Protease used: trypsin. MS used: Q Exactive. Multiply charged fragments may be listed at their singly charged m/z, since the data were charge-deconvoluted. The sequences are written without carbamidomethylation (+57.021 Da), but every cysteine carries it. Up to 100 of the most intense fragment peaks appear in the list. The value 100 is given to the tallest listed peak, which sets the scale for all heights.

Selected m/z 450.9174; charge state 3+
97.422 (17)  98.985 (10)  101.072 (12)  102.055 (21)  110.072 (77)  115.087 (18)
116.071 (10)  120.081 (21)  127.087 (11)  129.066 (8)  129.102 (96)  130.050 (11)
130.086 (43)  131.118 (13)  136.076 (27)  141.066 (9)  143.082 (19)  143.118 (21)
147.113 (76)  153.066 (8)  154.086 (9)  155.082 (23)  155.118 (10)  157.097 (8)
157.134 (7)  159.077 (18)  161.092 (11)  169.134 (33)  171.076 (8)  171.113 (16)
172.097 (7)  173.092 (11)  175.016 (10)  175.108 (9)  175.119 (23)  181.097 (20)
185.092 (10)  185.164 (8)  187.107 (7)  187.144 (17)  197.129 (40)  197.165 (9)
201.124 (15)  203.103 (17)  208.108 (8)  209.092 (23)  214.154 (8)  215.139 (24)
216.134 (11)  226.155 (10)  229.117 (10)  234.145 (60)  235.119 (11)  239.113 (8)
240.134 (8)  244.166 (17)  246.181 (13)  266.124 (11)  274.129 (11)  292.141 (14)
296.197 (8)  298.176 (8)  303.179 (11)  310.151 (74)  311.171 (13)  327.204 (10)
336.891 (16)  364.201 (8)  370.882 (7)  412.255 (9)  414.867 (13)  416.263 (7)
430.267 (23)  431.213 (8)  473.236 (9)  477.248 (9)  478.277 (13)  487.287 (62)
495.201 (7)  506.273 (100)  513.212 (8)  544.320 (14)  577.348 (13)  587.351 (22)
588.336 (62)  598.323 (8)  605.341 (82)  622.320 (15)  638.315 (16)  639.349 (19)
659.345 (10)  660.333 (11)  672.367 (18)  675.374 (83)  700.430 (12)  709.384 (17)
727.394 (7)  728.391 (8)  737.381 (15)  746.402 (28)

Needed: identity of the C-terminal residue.
K, lysine.

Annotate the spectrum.
147.113 is y1 +K, 234.145 is y2 +S, 430.267 is y4 +PV, 487.287 is y5 +G, 588.336 is y6 +T, 675.374 is y7 +S, 746.402 is y8 +A, 173.092 is b2 +AT, 310.151 is b3 +H, 506.273 is b5 +PV, 605.341 is b6 +V, 129.102 is y1-H2O, 130.086 is y1-NH3, 216.134 is y2-H2O, 412.255 is y4-H2O, 728.391 is y8-H2O, 155.082 is b2-H2O, 292.141 is b3-H2O, 478.277 is a5, 577.348 is a6, 141.066 is int AS-H2O, 143.118 is int VA-CO, 159.077 is int AS, 169.134 is int PV-CO, 171.113 is int VA, 187.107 is int VS, 197.129 is int PV, 235.119 is int HP, 239.113 is int TH, 296.197 is int PVV, 110.072 is immonium H

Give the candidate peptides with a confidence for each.
  ATHPVVASTGPVSK (prob. 99%)